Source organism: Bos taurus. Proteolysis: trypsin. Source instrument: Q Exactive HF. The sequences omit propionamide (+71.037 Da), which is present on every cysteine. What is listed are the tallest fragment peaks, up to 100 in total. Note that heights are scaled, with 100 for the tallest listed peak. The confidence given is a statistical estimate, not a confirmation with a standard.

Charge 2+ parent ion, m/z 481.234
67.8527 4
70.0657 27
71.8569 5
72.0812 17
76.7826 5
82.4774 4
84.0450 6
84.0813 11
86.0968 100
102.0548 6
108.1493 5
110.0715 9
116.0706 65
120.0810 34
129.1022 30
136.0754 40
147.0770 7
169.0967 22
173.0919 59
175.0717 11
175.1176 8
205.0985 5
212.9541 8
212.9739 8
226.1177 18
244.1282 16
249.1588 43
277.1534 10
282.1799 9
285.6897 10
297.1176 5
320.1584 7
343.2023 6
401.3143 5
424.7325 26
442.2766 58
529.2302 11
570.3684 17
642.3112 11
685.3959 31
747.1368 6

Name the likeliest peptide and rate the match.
{"SSADPAIFGP": "high, 99%"}

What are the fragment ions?
116.0706 [y1]; 173.0919 [y2]; 320.1584 [y3]; 175.0717 [b2]; 529.2302 [b6]; 642.3112 [b7]; 147.0770 [a2]; 169.0967 [internal-PA]; 205.0985 [internal-FG]; 282.1799 [internal-PAI]; 70.0657 [imm P]; 86.0968 [imm L/I]; 120.0810 [imm F]

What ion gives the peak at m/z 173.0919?
The m/z 173.0919 peak is y2, meaning the last 2 residues (GP), charge 1+.

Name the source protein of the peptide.
von Willebrand factor A domain-containing protein 5A (VWA5A, F1N0E6), residues 776 to 785.

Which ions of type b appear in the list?
b2, b6 and b7.

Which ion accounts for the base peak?
The annotation at m/z 86.0968 is imm L/I, which stands for the immonium ion of leucine or isoleucine.